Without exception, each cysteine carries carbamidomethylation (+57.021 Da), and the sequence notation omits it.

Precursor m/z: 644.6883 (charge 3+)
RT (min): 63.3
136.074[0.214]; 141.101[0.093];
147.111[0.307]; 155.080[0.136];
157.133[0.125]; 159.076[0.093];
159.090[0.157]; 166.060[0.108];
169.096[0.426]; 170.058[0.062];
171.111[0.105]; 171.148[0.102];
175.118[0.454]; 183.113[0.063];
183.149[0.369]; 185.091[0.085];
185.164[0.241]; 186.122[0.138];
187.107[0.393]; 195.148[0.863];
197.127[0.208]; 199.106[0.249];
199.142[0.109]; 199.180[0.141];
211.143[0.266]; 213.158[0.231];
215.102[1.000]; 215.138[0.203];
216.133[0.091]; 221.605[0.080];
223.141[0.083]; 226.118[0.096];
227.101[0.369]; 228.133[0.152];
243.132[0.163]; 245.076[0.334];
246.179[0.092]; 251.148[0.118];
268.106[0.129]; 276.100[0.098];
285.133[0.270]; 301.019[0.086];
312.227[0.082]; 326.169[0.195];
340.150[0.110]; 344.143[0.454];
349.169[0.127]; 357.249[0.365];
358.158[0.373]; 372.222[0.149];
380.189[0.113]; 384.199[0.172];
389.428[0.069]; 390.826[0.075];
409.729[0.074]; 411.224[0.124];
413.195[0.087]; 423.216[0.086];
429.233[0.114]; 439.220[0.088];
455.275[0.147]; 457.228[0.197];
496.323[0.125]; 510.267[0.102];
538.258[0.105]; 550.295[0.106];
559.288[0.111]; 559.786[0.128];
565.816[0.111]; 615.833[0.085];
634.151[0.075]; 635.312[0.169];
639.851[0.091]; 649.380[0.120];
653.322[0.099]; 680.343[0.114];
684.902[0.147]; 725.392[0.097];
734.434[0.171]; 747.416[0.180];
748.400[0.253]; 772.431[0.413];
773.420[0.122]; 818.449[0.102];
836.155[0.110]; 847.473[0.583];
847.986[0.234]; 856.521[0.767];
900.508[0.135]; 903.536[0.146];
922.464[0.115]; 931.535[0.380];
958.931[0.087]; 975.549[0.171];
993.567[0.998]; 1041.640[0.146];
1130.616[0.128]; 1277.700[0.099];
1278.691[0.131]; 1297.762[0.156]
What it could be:
1. VDEIVVFHPLGTEHLVK | 99%
Theoretical neutral mass: 1931.0516 Da | Precursor mass error: -4.4 ppm | Backbone bonds with an ion: 9 of 16 | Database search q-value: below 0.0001 | Protein match: Chaperone protein ClpB (clpB, A0A0K2GCG7) | Protein's organism: Nitrospira moscoviensis | Residues whose order the peaks leave open: V1-D2, P9-E13, H14-L15
Assigned peaks: 147.111 -> y1 | 187.107 -> a2 | 215.102 -> b2 | 246.179 -> y2 | 312.227 -> int IVV | 340.150 -> int DEI-H2O | 344.143 -> b3 | 358.158 -> int DEI | 380.189 -> int EHL | 384.199 -> int VFH | 429.233 -> a4 | 439.220 -> b4-H2O | 457.228 -> b4 | 496.323 -> y4 | 565.816 -> y10 2+ | 635.312 -> int PLGTEH | 975.549 -> y9-H2O | 993.567 -> y9 | 1130.616 -> y10 | 1277.700 -> y11

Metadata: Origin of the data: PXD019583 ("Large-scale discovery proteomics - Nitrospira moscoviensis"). Taxonomy: Nitrospira moscoviensis. Conditions of this sample: run type: fraction series; strain: M-1; genome: NZ_CP011801.1; material: cells; medium: NOB mineral salts medium with nitrite; setting: membrane bioreactor, steady state; extract: soluble protein fraction, high pH reversed-phase fractionated; fraction: high pH fraction 6. The proteins were cleaved with trypsin. Measurements were performed with Q Exactive as the instrument.